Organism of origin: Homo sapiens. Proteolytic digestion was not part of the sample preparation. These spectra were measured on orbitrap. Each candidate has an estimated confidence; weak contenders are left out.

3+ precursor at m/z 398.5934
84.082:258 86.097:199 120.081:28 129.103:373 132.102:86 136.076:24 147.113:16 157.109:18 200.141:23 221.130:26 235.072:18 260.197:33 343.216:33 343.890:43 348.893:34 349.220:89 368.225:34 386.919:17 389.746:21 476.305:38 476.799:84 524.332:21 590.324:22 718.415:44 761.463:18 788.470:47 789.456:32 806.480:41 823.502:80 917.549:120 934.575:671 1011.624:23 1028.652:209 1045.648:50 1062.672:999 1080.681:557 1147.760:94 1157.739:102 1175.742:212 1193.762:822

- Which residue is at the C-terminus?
  L/I, leucine or isoleucine.

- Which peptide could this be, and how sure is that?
  1) RRFFKAKKL - 99%

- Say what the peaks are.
  84.08 immonium K-NH3 | 86.10 immonium L/I | 120.08 immonium F | 132.10 y1 | 157.11 b2++ | 200.14 KA internal | 260.20 y2 | 368.23 b5++ | 590.32 b4-NH3 | 718.42 b5-NH3 | 788.47 b6-H2O | 789.46 b6-NH3 | 806.48 b6 | 917.55 b7-NH3 | 934.58 b7 | 1045.65 b8-NH3 | 1062.67 b8 | 1193.76 precursor

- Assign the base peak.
  Ion b8 is the peak at m/z 1062.672: the first 8 residues (RRFFKAKK), charge 1+.

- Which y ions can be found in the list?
  y1 and y2.

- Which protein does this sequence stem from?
  Transmembrane emp24 domain-containing protein 10 (TMED10, P49755), residues 209 to 217.